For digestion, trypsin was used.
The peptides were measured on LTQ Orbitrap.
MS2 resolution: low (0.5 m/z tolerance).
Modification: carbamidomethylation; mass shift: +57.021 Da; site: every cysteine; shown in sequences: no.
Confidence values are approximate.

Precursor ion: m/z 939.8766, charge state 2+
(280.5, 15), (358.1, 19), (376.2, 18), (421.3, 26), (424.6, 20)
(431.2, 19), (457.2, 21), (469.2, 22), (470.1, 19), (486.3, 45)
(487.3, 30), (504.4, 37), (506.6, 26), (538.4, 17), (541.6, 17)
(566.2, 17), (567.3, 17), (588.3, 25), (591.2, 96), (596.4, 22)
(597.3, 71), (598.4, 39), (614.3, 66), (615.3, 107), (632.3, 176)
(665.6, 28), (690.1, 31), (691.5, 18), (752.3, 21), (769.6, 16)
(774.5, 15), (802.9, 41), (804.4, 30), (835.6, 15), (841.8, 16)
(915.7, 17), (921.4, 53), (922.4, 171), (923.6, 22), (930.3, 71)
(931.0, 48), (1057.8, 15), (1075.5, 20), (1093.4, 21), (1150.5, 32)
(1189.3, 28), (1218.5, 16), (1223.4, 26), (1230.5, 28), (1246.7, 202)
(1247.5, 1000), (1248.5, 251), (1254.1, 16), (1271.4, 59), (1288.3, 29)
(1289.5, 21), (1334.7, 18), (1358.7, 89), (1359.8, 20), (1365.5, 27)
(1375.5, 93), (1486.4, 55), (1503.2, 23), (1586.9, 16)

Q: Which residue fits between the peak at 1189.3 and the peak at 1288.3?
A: Difference 99.0, in line with valine (V) (residue mass 99.1).

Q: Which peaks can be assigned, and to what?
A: 431.2 -> y3 | 591.2 -> y4 | 804.4 -> y6 | 1093.4 -> y8 | 1150.5 -> y9 | 1247.5 -> y10 | 1375.5 -> y11 | 752.3 -> y12++ | 802.9 -> y13++ | 504.4 -> b4 | 632.3 -> b5 | 1189.3 -> b10 | 1288.3 -> b11 | 1230.5 -> y10-NH3 | 1358.7 -> y11-NH3 | 486.3 -> b4-H2O | 614.3 -> b5-H2O | 615.3 -> b5-NH3 | 1271.4 -> b11-NH3 | 931.0 -> p-H2O++ | 1248.5 -> y10 iso1 | 1289.5 -> b11 iso1 | 1359.8 -> y11-NH3 iso1

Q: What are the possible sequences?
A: CNTQQPGCENVCYDK[Label:13C(6)] (confidence 99%)

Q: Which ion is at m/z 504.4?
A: The signal at m/z 504.4 is annotated b4: the first 4 residues (CNTQ), charge 1+.

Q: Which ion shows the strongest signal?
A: Identity of m/z 1247.5: y10 - the last 10 residues (PGCENVCYDK), charge 1+.